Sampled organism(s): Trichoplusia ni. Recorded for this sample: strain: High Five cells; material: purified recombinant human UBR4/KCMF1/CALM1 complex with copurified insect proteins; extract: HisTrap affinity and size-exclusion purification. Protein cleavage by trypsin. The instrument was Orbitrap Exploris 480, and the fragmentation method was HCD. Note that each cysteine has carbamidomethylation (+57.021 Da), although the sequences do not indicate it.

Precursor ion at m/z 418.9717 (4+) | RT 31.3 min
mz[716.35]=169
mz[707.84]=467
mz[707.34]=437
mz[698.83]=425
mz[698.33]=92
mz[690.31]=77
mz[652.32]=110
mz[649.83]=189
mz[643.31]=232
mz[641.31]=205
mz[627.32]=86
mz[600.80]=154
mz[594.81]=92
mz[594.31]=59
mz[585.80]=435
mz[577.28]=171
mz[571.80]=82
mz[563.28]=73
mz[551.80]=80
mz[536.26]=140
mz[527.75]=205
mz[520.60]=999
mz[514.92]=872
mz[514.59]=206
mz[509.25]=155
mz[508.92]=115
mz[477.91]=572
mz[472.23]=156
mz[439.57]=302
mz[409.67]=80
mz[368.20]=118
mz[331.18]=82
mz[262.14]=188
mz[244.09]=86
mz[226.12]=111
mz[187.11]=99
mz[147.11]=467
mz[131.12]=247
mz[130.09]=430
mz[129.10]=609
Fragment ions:
- 147.11: y(1)
- 262.14: y(2)
- 551.80: y(9)^2+
- 368.20: y(9)^3+
- 439.57: y(11)^3+
- 477.91: y(12)^3+
- 520.60: y(13)^3+
- 129.10: y(1)-H2O
- 130.09: y(1)-NH3
- 600.80: y(10)-NH3^2+
Best match: LQDVDRTRAEVQDK
Certainty: fairly high, 90%
Runners-up: -
Formula: C68H117N23O26; Share of listed intensity explained: 40%; Organism: Trichoplusia ni; Neutral mass: 1671.858 Da